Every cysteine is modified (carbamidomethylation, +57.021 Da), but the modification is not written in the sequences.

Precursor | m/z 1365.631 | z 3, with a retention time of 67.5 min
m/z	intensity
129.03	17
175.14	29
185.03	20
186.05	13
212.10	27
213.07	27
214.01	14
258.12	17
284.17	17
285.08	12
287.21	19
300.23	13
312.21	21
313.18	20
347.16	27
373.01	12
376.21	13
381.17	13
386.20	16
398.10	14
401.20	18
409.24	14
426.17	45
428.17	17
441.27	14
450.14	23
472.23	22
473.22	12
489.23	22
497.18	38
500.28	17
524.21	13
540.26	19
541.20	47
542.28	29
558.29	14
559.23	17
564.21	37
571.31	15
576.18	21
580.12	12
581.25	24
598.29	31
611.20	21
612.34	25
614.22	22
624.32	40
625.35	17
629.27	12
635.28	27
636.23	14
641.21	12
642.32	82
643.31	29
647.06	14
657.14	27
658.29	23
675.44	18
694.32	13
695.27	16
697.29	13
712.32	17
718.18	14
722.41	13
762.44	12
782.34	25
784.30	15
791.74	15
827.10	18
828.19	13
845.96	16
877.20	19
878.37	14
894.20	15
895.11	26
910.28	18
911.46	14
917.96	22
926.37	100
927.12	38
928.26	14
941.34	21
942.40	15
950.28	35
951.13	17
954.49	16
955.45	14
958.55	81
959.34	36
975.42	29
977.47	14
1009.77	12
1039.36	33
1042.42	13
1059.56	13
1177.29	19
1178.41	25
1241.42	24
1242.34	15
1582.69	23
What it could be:
1. KLWLTPSQQTDGINPDVNATPGGYNSVSDEQM[+15.9949]ANQM[+15.9949]R, 0.90
Chemical formula: C171H268N50O63S2
Calculated monoisotopic mass: 4093.8746 Da
Matched intensity: 27%
Cleavages seen: 14 of 36
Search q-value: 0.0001
Stretches of unproven order: K1-W3, P6-Q8, Q9-N14, P15-T20, P21-V27, S28-D29, Q35-M36
Fragment ions:
175.14 y1
450.14 y3
564.21 y4
635.28 y5
782.34 y6
910.28 y7
1039.36 y8
1241.42 y10
958.55 y17(2+)
428.17 b3
541.20 b4
642.32 b5
954.49 b8
1582.69 b14
624.32 b5-18
722.41 b6-17
636.23 y5 iso1
643.31 b5 iso1
1242.34 y10 iso1

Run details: The sample was obtained from Salmonella phage SPN3US. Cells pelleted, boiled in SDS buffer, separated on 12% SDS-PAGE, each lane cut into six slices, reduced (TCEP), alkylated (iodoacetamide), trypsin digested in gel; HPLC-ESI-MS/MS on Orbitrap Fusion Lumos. Sample details: material: cells; medium: M9CA medium with glucose. Peptides were generated by digestion with trypsin. MS instrument: Orbitrap Fusion Lumos. MS2 resolution: low (0.5 m/z tolerance).